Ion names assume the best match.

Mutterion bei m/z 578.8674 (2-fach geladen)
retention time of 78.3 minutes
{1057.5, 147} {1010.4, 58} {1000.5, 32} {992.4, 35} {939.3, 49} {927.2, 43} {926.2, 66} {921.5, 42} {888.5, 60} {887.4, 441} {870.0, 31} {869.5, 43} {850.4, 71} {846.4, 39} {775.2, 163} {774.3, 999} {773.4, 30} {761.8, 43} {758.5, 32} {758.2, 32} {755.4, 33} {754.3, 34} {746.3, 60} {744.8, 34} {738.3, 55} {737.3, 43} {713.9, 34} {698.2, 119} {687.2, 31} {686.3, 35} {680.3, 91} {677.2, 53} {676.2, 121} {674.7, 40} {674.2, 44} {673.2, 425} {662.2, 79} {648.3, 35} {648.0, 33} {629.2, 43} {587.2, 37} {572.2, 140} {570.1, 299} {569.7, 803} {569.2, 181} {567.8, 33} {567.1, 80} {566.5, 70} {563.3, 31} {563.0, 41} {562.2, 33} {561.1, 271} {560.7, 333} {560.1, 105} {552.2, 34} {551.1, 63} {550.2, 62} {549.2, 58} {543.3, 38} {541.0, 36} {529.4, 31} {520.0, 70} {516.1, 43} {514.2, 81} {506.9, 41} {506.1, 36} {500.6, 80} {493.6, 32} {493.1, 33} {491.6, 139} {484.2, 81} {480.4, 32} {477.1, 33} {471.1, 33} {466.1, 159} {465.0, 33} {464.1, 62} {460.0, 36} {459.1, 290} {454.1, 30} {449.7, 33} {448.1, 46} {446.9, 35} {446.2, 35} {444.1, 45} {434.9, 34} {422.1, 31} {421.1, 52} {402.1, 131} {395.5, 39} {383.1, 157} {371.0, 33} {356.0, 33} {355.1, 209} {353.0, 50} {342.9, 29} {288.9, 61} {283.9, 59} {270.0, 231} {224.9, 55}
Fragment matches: 270.0 is b3, 288.9 is y3, 355.1 is a4, 383.1 is b4, 402.1 is y4, 459.1 is y5, 460.0 is y5 M+1, 466.1 is b5-H2O, 484.2 is b5, 567.1 is b6-H2O, 569.7 is precursor-H2O++, 572.2 is y6, 673.2 is y7, 674.2 is y7 M+1, 680.3 is b7-H2O, 698.2 is b7, 737.3 is b8-H2O, 774.3 is y8, 775.2 is y8 M+1, 850.4 is b9-H2O, 887.4 is y9, 888.5 is y9 M+1, 939.3 is b10, 992.4 is b11-H2O, 1000.5 is y10, 1010.4 is b11, 1057.5 is y11
Sequence: VGLLTTIGLAAK (prob. 99%)
Formula: C53H97N13O15 | Calculated monoisotopic mass: 1155.7227 Da | Precursor error: -2.1 ppm | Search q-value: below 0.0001 | Precursor neutral mass: 1155.720 Da | Residues the ladder does not order: none

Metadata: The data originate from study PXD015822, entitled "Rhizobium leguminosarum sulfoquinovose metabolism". Sampled organism(s): Rhizobium cf. leguminosarum. Sample details: material: whole cell lysate; treatment: sulfoquinovose. Digested with trypsin. Acquisition details: instrument LTQ Orbitrap Elite, fragmentation CID. The fragment scans are low resolution (about ±0.5 m/z).